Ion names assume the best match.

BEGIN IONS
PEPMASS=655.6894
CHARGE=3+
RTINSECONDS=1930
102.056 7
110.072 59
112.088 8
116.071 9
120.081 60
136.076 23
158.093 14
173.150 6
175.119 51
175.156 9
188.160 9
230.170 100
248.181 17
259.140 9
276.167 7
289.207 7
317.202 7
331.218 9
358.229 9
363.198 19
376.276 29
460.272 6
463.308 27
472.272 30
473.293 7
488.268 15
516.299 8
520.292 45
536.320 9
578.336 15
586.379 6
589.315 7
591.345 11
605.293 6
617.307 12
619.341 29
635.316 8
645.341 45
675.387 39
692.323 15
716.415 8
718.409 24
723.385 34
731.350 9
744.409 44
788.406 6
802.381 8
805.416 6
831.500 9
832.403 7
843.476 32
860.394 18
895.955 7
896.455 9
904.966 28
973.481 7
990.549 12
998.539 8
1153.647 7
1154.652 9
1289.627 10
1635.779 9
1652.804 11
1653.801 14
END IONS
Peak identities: [(102.056, "imm. E"), (112.088, "imm. R-NH3"), (158.093, "y1-NH3"), (175.119, "y1"), (230.170, "intact tag"), (259.140, "y2-NH3"), (276.167, "y2"), (289.207, "a1"), (317.202, "b1"), (460.272, "a3"), (488.268, "b3"), (520.292, "y4"), (586.379, "internal LK[+229.1629]D"), (589.315, "a4"), (617.307, "b4"), (635.316, "y5"), (723.385, "b9++"), (731.350, "b5"), (832.403, "a6"), (860.394, "b6"), (973.481, "b7")]
Putative IDs: {"[+229.1629]-SGNENELK[+229.1629]DMITR": 0.90}
Mods: a TMT 6/10/11-plex tag on the N-terminus and a TMT 6/10/11-plex tag on K8
Mass error: +3.1 ppm
Matched intensity: 34%
Protein: Alpha-amylase (amy2a, Q6P5J0)
Protein positions: 88-100
Organism: Danio rerio
Precursor neutral mass: 1964.046 Da
Apparently also in the isolation window: [+229.1629]-TGQEVVFVAEPDSK[+229.1629], charge 3, m/z 655.36; its peaks: y1 376.276, y2 463.308, b3 516.299, y3 578.336, b4 645.341, y4 675.387, b5 744.409, b6 843.476, b7 990.549

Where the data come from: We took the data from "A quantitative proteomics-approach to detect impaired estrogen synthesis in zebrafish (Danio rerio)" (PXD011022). Origin (species): Danio rerio. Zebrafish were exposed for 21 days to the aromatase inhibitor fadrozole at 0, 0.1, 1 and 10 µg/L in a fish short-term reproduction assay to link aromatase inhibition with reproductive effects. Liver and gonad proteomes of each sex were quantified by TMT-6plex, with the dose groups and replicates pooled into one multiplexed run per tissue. Experimental condition: material: testis; time: 21 days exposure. Proteins were proteolysed with trypsin. The instrument was Q Exactive.